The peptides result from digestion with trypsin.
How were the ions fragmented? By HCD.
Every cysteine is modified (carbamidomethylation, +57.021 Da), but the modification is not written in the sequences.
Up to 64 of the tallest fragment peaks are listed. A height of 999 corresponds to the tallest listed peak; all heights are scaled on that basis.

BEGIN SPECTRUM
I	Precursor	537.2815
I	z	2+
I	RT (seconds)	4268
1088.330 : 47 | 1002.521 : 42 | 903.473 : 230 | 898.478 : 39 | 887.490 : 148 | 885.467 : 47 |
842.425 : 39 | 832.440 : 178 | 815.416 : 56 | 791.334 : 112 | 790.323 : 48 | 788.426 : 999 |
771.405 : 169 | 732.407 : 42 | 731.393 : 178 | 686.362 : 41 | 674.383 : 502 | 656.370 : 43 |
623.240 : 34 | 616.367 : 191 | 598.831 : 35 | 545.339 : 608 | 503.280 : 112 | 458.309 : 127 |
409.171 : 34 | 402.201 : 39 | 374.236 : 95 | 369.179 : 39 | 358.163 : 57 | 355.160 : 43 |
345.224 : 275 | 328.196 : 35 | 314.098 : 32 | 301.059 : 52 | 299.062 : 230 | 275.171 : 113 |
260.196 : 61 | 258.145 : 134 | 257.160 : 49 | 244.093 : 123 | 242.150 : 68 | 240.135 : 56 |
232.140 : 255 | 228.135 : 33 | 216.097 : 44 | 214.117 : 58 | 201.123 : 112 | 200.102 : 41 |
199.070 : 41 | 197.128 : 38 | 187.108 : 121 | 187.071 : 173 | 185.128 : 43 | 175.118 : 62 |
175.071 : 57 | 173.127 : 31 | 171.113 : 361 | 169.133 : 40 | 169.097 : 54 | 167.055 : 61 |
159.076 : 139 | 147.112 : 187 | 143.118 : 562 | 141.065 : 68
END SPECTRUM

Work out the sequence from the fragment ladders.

The uncharged mass of the precursor at m/z 537.2815 (2+) is 1072.548 Da.

y series, read from the C-terminus, starting from water plus a proton (19.018):
y1 175.118: +156.100 = R
y2 232.140: +57.022 = G
y3 345.224: +113.084 = L/I
y4 458.309: +113.085 = L/I
y5 545.339: +87.030 = S
y6 674.383: +129.044 = E
y7 788.426: +114.043 = N
y8 887.490: +99.064 = V
y9 1002.521: +115.031 = D
Gap from the last y ion to MH+: 71.03 = A

b ions read from the N-terminal end; the starting point is a proton (1.007):
b 187.071: +186.064 = tentatively W, or A + D, or E + G, order unknown
b 842.425: +655.354 = a stretch of undetermined residues
From the final b ion to the whole peptide (MH+ minus water): 213.12 = tentatively G + R, or N + V, order unknown

ADVNESLIGR matches; calculated mass 1072.551 Da. The masses do not tell L from I, so that choice is not read from the ladders.

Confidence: 0.99
What each peak is:
m/z 143.118: int IG-CO
m/z 159.076: a2
m/z 171.113: int IG
m/z 173.127: int SL-CO
m/z 175.118: y1
m/z 187.071: b2
m/z 201.123: int SL
m/z 214.117: int VN
m/z 216.097: int NE-CO
m/z 232.140: y2
m/z 244.093: int NE
m/z 258.145: a3
m/z 328.196: y3-NH3
m/z 345.224: y3
m/z 458.309: y4
m/z 545.339: y5
m/z 656.370: y6-H2O
m/z 674.383: y6
m/z 771.405: y7-NH3
m/z 788.426: y7
m/z 842.425: b8
m/z 887.490: y8
m/z 1002.521: y9